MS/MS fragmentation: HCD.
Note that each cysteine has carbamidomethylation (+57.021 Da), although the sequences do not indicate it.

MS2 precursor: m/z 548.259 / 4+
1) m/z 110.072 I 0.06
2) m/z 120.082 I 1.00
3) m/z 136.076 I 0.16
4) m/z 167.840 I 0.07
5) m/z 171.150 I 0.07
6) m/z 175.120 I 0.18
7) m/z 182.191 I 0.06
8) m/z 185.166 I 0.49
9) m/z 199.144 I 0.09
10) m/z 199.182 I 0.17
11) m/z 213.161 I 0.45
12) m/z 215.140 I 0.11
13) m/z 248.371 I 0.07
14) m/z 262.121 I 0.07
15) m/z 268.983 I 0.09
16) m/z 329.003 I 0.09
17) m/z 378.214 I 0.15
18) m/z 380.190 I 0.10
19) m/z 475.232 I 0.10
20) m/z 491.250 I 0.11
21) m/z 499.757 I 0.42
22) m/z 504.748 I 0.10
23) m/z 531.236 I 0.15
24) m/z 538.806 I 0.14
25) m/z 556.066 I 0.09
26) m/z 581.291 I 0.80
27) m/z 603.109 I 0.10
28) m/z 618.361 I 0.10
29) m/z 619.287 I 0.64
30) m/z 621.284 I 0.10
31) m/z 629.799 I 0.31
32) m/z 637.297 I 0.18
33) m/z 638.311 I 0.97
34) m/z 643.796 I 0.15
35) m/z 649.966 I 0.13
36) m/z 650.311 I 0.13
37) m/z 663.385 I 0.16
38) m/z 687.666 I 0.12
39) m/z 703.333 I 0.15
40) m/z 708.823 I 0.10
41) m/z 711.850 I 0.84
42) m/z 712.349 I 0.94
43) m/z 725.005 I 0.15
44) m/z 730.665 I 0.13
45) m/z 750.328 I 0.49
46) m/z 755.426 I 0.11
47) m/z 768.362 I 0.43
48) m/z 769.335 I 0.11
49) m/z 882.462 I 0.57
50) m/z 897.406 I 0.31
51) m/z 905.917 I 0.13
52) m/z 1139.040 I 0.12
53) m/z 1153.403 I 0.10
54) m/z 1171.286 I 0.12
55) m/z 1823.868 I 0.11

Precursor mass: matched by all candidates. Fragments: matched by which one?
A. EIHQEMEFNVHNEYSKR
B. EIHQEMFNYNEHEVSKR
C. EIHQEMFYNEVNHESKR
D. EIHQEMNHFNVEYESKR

B, sequence EIHQEMFNYNEHEVSKR. Matched b and y fragment ions: 7 for A, 12 for B, 9 for C and 7 for D.

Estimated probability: 99%
Matched peaks:
| m/z | ion |
|---|---|
| 175.120 | y1 |
| 618.361 | y5 |
| 755.426 | y6 |
| 378.214 | y6^2 |
| 499.757 | y8^2 |
| 581.291 | y9^2 |
| 638.311 | y10^2 |
| 711.850 | y11^2 |
| 905.917 | y14^2 |
| 649.966 | y15^3 |
| 687.666 | y16^3 |
| 637.297 | b5 |
| 629.799 | y10-17^2 |
| 703.333 | y11-17^2 |
| 768.362 | y12-18^2 |
| 619.287 | b5-18 |
| 750.328 | b6-18 |
| 897.406 | b7-18 |
| 215.140 | a2 |
| 262.121 | int. FN |
| 110.072 | imm(H) |
| 120.082 | imm(F) |
| 136.076 | imm(Y) |
| 712.349 | y11^2 iso1 |